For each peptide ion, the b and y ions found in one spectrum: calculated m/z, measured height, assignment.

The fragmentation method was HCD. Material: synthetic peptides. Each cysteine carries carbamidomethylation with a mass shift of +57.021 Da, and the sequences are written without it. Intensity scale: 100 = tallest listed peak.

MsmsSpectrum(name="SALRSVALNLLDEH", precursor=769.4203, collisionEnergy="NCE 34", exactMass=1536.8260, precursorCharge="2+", peak_list=[(1382.764, 12, "b13"), (1253.721, 28, "b12"), (1138.694, 6, "b11"), (1025.610, 9, "b10"), (924.479, 1, "y8"), (912.526, 16, "b9"), (798.483, 8, "b8"), (740.357, 2, "y6"), (685.399, 7, "b7"), (626.314, 2, "y5"), (614.362, 3, "b6"), (515.294, 2, "b5"), (513.309, 3, "b10^2"), (513.230, 6, "y4"), (456.767, 5, "b9^2"), (428.262, 4, "b4"), (400.146, 18, "y3"), (399.745, 1, "b8^2"), (343.203, 1, "b7^2"), (285.119, 15, "y2"), (159.076, 2, "b2"), (156.077, 100, "y1")])

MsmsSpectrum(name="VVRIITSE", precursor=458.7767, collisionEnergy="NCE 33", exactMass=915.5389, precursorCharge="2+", peak_list=[(817.478, 14, "y7"), (769.493, 23, "b7"), (718.409, 34, "y6"), (682.461, 43, "b6"), (581.413, 69, "b5"), (468.329, 42, "b4"), (355.245, 47, "b3"), (336.140, 8, "y3"), (235.092, 81, "y2"), (234.668, 3, "b4^2"), (199.144, 7, "b2"), (148.060, 100, "y1")])

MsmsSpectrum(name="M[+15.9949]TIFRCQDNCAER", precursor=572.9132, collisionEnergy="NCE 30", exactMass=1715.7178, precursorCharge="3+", peak_list=[(785.348, 23, "y12^2"), (764.299, 7, "y6"), (734.825, 83, "y11^2"), (707.289, 7, "b11^2"), (678.283, 100, "y10^2"), (649.272, 20, "y5"), (604.748, 17, "y9^2"), (535.229, 13, "y4"), (375.199, 10, "y3"), (249.090, 17, "b2"), (175.119, 20, "y1")])